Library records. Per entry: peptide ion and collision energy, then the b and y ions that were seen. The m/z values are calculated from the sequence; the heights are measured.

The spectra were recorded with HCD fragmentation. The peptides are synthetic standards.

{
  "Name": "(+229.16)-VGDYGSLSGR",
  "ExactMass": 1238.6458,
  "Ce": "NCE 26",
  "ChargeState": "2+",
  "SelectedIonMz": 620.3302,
  "x": [175.119,232.140,319.172,329.239,386.260,432.257,501.287,519.289,576.310,664.350,721.372,739.373,808.404,854.400,911.422,921.488,1008.520,1065.541],
  "intensity": [110,20,20,210,50,20,999,10,50,40,50,989,100,30,260,110,90,90],
  "assignment": ["y_1","y_2","y_3","b_1","b_2","y_4","b_3","y_5","y_6","b_4","b_5","y_7","b_6","y_8","y_9","b_7","b_8","b_9"]
}

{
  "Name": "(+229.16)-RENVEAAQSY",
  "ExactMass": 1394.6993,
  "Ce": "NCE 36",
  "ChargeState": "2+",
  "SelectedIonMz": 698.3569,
  "x": [182.081,269.113,386.271,397.172,429.238,464.756,500.275,515.314,564.304,607.820,629.357,728.425,857.468,928.505,999.542,1127.601,1214.633],
  "intensity": [420,300,60,30,869,769,749,40,999,230,50,40,270,200,340,130,20],
  "assignment": ["y_1","y_2","b_1","y_3","b_5(2+)","b_6(2+)","b_7(2+)","b_2","b_8(2+)","b_9(2+)","b_3","b_4","b_5","b_6","b_7","b_8","b_9"]
}

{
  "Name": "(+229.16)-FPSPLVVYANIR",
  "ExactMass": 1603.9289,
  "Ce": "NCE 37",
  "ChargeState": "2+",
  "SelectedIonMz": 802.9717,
  "x": [175.119,288.203,377.239,402.246,473.283,474.291,522.814,561.323,636.346,735.415,771.460,834.483,870.529,947.567,969.597,1044.620,1131.652,1132.660,1203.698,1228.705,1317.740,1430.824],
  "intensity": [240,50,999,30,70,70,20,150,90,130,190,110,200,40,120,190,80,90,20,979,30,40],
  "assignment": ["y_1","y_2","b_1","y_3","y_4","b_2","y_9(2+)","b_3","y_5","y_6","b_5","y_7","b_6","y_8","b_7","y_9","y_10","b_8","b_9","y_11","b_10","b_11"]
}

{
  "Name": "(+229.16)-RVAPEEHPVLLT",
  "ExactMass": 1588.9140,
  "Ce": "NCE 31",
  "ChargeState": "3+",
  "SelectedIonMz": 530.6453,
  "x": [120.066,233.150,346.234,391.740,456.261,524.790,542.355,573.317,622.851,679.393,735.935,782.472,911.515,1048.574],
  "intensity": [50,90,10,20,90,999,20,120,470,370,30,10,40,30],
  "assignment": ["y_1","y_2","y_3","b_5(2+)","b_6(2+)","b_7(2+)","y_5","b_8(2+)","b_9(2+)","b_10(2+)","b_11(2+)","b_5","b_6","b_7"]
}

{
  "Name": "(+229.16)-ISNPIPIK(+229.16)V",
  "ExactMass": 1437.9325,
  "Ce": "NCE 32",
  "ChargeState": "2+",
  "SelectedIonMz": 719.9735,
  "x": [343.254,430.286,475.344,544.329,588.428,641.382,661.434,685.481,754.466,798.565,895.618,964.603,1009.661,1096.693],
  "intensity": [470,200,160,490,20,110,350,999,500,50,330,40,70,180],
  "assignment": ["b_1","b_2","y_2","b_3","y_3","b_4","b_8(2+)","y_4","b_5","y_5","y_6","b_7","y_7","y_8"]
}

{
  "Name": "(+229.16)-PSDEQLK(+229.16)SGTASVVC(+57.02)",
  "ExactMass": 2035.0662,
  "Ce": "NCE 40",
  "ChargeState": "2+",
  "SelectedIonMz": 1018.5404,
  "x": [179.048,278.117,327.223,414.255,529.282,628.866,658.325,672.382,700.893,751.417,786.383,786.935,830.451,879.986,899.467,929.520,1137.614,1250.698,1256.725],
  "intensity": [400,200,20,140,999,270,250,140,180,410,380,480,679,100,210,40,40,10,30],
  "assignment": ["y_1","y_2","b_1","b_2","b_3","b_7(2+)","b_4","b_8(2+)","b_9(2+)","b_10(2+)","b_5","b_11(2+)","b_12(2+)","b_13(2+)","b_6","b_14(2+)","y_9","y_10","b_7"]
}

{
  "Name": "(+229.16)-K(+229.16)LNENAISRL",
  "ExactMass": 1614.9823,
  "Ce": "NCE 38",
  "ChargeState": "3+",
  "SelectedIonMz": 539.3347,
  "x": [132.102,288.203,294.218,350.760,375.235,407.781,472.302,488.319,529.324,559.356,564.843,587.428,621.385,664.901,673.399,802.442,916.485,943.598,1029.569,1128.678],
  "intensity": [70,40,420,220,120,300,470,100,799,180,999,30,260,180,529,50,90,10,70,10],
  "assignment": ["y_1","y_2","b_1(2+)","b_2(2+)","y_3","b_3(2+)","b_4(2+)","y_4","b_5(2+)","y_5","b_6(2+)","b_1","b_7(2+)","b_8(2+)","y_6","y_7","y_8","b_4","y_9","b_6"]
}

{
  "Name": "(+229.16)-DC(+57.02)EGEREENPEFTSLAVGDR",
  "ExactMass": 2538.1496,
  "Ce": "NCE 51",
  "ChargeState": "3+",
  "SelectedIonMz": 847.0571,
  "x": [175.119,290.146,345.197,347.167,446.236,488.721,505.228,517.273,553.243,617.764,630.357,634.270,674.785,691.292,717.389,723.312,787.833,818.437,820.334,861.367,965.505,1094.548,1191.600,1348.564],
  "intensity": [999,60,500,120,90,70,300,120,40,170,60,310,320,270,80,50,120,50,220,20,40,10,20,10],
  "assignment": ["y_1","y_2","b_1","y_3","y_4","b_6(2+)","b_2","y_5","b_7(2+)","b_8(2+)","y_6","b_3","b_9(2+)","b_4","y_7","b_10(2+)","b_11(2+)","y_8","b_5","b_12(2+)","y_9","y_10","y_11","b_9"]
}

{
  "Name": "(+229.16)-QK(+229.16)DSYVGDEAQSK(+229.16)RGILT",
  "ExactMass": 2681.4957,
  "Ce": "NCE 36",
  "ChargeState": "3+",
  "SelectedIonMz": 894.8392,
  "x": [233.150,358.229,415.760,459.276,502.327,540.808,559.356,566.356,590.342,601.875,618.853,666.396,676.367,715.487,723.909,740.888,752.420,776.406,801.954,830.514,840.436,883.486,917.546,927.002,984.515,1003.646,1062.581,1080.609,1163.144,1179.677,1202.742,1331.784,1351.726,1446.811,1480.768,1503.833],
  "intensity": [34,276,551,207,69,448,138,34,207,310,69,999,482,69,69,241,103,138,69,551,103,172,69,448,69,69,34,138,69,103,69,172,413,34,69,103],
  "assignment": ["y_2","b_1","b_3(2+)","b_4(2+)","y_7(2+)","b_5(2+)","y_5","y_8(2+)","b_6(2+)","y_9(2+)","b_7(2+)","y_10(2+)","b_8(2+)","b_2","y_11(2+)","b_9(2+)","y_12(2+)","b_10(2+)","y_13(2+)","b_3","b_11(2+)","y_14(2+)","b_4","y_15(2+)","y_16(2+)","y_7","b_13(2+)","b_5","y_17(2+)","b_6","y_9","y_10","b_8","y_11","b_9","y_12"]
}

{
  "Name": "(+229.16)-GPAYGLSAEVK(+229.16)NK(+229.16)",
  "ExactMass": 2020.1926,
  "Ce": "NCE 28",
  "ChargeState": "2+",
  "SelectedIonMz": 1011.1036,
  "x": [287.192,376.276,455.282,490.319,618.345,675.366,702.435,766.448,783.966,788.450,823.469,847.577,868.011,875.482,946.520,946.645,1146.725,1174.631,1233.757,1346.841,1403.862,1531.888,1566.926,1735.015],
  "intensity": [380,380,410,310,659,230,100,330,80,430,320,400,999,160,120,280,140,110,270,70,240,50,50,60],
  "assignment": ["b_1","y_1","b_3","y_2","b_4","b_5","y_9(2+)","b_11(2+)","y_10(2+)","b_6","b_12(2+)","y_3","y_12(2+)","b_7","b_8","y_4","y_6","b_10","y_7","y_8","y_9","b_11","y_10","y_12"]
}

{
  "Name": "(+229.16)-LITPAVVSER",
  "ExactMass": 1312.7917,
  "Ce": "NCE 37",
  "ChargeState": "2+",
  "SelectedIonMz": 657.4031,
  "x": [175.119,304.162,343.254,379.214,391.194,456.338,490.262,557.386,589.330,660.367,725.476,757.420,824.544,858.468,923.613,971.552,1010.645,1139.687],
  "intensity": [779,70,999,10,80,599,70,599,40,50,599,669,549,500,190,829,90,150],
  "assignment": ["y_1","y_2","b_1","y_7(2+)","y_3","b_2","y_4","b_3","y_5","y_6","b_5","y_7","b_6","y_8","b_7","y_9","b_8","b_9"]
}

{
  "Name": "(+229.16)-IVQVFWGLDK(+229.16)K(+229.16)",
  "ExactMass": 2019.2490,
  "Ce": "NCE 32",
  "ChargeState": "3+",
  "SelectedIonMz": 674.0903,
  "x": [343.254,367.270,376.276,424.784,442.323,481.326,509.837,570.381,602.876,669.450,676.411,725.945,733.534,789.974,816.518,822.997,839.508,848.561,1002.597,1018.666,1204.745,1287.730],
  "intensity": [370,999,80,70,150,60,150,190,150,220,200,130,50,180,110,60,300,30,30,60,20,90],
  "assignment": ["b_1","y_2(2+)","y_1","y_3(2+)","b_2","y_4(2+)","y_5(2+)","b_3","y_6(2+)","b_4","y_7(2+)","y_8(2+)","y_2","y_9(2+)","b_5","b_10(2+)","y_10(2+)","y_3","b_6","y_5","y_6","b_9"]
}